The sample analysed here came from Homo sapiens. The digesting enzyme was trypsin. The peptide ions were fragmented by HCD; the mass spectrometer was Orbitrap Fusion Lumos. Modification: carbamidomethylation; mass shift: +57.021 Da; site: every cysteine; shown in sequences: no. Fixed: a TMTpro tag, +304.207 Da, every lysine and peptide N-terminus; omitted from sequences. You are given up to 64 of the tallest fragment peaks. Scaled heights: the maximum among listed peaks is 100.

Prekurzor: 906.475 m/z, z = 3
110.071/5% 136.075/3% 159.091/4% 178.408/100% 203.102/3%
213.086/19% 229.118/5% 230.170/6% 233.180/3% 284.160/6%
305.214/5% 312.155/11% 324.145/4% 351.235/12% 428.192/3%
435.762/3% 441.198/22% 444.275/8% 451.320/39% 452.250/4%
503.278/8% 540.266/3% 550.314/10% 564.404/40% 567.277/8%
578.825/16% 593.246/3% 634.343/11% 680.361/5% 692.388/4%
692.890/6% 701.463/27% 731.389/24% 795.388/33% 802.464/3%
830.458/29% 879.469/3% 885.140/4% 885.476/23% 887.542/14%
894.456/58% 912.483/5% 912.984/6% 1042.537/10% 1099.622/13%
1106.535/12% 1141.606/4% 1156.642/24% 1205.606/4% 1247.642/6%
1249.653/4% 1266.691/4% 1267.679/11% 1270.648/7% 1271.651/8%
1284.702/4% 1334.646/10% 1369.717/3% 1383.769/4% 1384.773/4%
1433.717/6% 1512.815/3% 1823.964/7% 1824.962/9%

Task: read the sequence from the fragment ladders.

Precursor at m/z 906.475 and 3+, hence neutral mass 2716.403 Da.

The y-ion series, read from the C-terminus, with a start of 19.018 (water plus a proton):
y1 451.320: +432.302 = K(+304.21)
y2 564.404: +113.084 = L/I
y3 701.463: +137.059 = H
y4 887.542: +186.079 = W
y6 1099.622: +212.080 = perhaps D + P (order unknown)
y7 1156.642: +57.020 = G
y8 1284.702: +128.060 = Q
y9 1383.769: +99.067 = V
y10 1512.815: +129.046 = E
y? 1823.964: +311.149 = unidentified residues
From the final y ion to the whole peptide (MH+): 893.45 = unidentified residues

b-ion ladder, read starting at the N-terminus, from a single proton (1.007):
b1 452.250: +451.243 = M(+15.99) with the terminal +304.21
b2 567.277: +115.027 = D
b3 680.361: +113.084 = L/I
b4 795.388: +115.027 = D
b5 894.456: +99.068 = V
b7 1106.535: +212.079 = perhaps D + P (order unknown)
b8 1205.606: +99.071 = V
b9 1334.646: +129.040 = E
b10 1433.717: +99.071 = V

Sequence with mass gaps: M(+15.99)DLDV(212.079 Da)VEVQG(212.080 Da)WHLK. Each L may be isoleucine.

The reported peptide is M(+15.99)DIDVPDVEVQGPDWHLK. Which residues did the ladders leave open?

- PD: calculated 212.080, observed 212.079
- PD: calculated 212.080, observed 212.080
The whole peptide comes to 2716.403 Da, against 2716.403 measured.

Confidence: 99%
Ion assignments: b5 (894.46); y2 (564.40); y1 (451.32); b4 (795.39); b5-CH4SO (830.46); y3 (701.46); y7 (1156.64); b4-CH4SO (731.39); PDVE internal (441.20); PD internal (213.09); y7 2+ (578.83); y4 (887.54); y6 (1099.62); b7 (1106.54); y3 2+ (351.24); DVP internal (312.16); y8-NH3 (1267.68); y8-NH3 2+ (634.34); y6 2+ (550.31); b9 (1334.65); b7-CH4SO (1042.54); y13 isotope (1824.96); b2 (567.28); b2-CH4SO (503.28); y4 2+ (444.28); b9-CH4SO isotope (1271.65); b9-CH4SO (1270.65); y13 (1823.96); y13 2+ isotope (912.98); y9 2+ isotope (692.89); b10 (1433.72); b3 (680.36); tag ion (305.21); immonium H (110.07); y13 2+ (912.48); DI internal (229.12); y8 (1284.70); WH internal (324.15); p-CH4SO 3+ (885.14); immonium W (159.09); y9 isotope (1384.77); b8 (1205.61); b1 (452.25); b8-CH4SO (1141.61); y9 (1383.77); y8-H2O (1266.69); y9 2+ (692.39); y10 (1512.82); b10-CH4SO (1369.72); y4-NH3 2+ (435.76); PDVEV internal (540.27)